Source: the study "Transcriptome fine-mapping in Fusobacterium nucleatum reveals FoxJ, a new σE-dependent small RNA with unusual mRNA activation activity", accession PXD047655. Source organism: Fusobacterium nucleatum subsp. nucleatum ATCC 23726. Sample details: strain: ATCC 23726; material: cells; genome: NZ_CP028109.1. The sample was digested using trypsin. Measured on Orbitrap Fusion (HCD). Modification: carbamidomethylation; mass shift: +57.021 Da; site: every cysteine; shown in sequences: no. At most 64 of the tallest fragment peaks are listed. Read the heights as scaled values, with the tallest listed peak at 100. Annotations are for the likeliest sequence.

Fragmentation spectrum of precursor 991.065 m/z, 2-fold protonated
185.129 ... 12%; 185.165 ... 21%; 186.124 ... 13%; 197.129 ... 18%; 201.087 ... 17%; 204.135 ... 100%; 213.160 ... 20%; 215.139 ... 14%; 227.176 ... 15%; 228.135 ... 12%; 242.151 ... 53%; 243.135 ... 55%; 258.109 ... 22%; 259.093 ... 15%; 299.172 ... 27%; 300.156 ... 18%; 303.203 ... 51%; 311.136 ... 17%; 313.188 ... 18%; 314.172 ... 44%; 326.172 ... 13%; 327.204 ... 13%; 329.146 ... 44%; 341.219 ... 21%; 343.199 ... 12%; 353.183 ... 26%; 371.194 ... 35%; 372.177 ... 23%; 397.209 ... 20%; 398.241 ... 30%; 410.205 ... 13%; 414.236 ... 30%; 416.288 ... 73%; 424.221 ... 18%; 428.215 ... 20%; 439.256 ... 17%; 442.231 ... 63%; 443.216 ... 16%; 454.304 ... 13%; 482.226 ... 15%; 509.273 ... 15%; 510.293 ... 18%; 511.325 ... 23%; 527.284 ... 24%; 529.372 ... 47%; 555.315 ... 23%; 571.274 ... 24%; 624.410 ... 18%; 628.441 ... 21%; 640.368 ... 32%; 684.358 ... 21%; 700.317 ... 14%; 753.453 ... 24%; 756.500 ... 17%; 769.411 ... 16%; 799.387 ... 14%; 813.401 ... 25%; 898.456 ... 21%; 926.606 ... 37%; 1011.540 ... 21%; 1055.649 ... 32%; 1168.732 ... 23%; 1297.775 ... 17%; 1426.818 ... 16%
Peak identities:
204.14,y(2)
303.20,y(3)
416.29,y(4)
529.37,y(5)
628.44,y(6)
756.50,y(7)
926.61,y(9)
1055.65,y(10)
1168.73,y(11)
1297.78,y(12)
1426.82,y(13)
242.15,b(3)
371.19,b(4)
442.23,b(5)
555.32,b(6)
684.36,b(7)
813.40,b(8)
186.12,y(2)-H2O
353.18,b(4)-H2O
424.22,b(5)-H2O
343.20,a(4)
414.24,a(5)
185.13,internal AI
185.17,internal VI-CO
201.09,internal EA
213.16,internal VI
215.14,internal IE-CO
227.18,internal IL
228.14,internal QV
243.14,internal IE
259.09,internal EE
299.17,internal GLQ
300.16,internal IEG
314.17,internal AIE
341.22,internal LQV
372.18,internal LEE
398.24,internal GLQV
428.22,internal EGLQ
443.22,internal EALE
454.30,internal LQVI
Interpretation: GAIEALEEIEGLQVILVGK
Conf.: almost certain, 99%
PTMs: none | Formula: C89H153N21O29 | Monoisotopic mass: 1980.1143 Da | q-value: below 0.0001